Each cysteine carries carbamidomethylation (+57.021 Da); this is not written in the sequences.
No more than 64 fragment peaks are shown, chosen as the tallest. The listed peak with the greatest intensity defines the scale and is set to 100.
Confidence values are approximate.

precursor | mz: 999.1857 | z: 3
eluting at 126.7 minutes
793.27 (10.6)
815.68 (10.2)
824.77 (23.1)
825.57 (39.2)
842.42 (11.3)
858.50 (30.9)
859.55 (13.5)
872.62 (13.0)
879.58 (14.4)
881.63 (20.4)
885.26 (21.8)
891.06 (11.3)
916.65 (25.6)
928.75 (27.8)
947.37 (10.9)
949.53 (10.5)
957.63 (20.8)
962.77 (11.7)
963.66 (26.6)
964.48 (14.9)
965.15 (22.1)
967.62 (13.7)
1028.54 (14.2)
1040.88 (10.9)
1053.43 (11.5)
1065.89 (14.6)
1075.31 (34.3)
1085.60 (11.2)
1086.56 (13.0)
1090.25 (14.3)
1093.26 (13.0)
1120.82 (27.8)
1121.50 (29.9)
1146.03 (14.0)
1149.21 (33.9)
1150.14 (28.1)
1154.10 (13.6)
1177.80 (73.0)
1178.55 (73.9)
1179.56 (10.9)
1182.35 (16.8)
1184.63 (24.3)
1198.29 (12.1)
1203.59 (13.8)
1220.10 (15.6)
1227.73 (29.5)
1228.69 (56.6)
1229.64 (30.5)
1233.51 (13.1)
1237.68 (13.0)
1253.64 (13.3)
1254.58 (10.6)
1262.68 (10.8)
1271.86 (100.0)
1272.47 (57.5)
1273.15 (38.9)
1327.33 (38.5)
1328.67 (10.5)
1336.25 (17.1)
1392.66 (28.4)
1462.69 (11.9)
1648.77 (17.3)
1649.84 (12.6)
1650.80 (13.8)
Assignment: LVIQSTGGGEEYLPVSHTCFNLLDLPK[+8.0142] - 0.90
Cleavages seen: 10 of 26
Taxon: Homo sapiens
Residues the ladder does not order: L1-V2, S5-T6, G9-Y12, P14-H17, T18-C19, F20-K27
Peak assignments: y8 967.62; y10 1228.69; y14 1648.77; y15++ 881.63; y19++ 1120.82; y20++ 1149.21; y21++ 1177.80; y23++ 1271.86; y24+++ 891.06; y25++ 1392.66; y25+++ 928.75; y8-H2O 949.53; b11-H2O 1053.43; y10 isotope 1229.64; y14 isotope 1649.84

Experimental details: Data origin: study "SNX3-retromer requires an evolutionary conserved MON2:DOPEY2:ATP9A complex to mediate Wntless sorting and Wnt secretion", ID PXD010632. Species sampled: Homo sapiens. Conditions of this sample: strain: RPE-1; material: cell lysate; extract: GFP nanotrap immunoprecipitation; silac channels: GFP (light), GFP-SNX3 (medium), GFP-SNX12 (heavy). Protease: trypsin. Measured on LTQ Orbitrap Velos (CID). Low-resolution MS/MS; allow 0.5 m/z on fragment masses.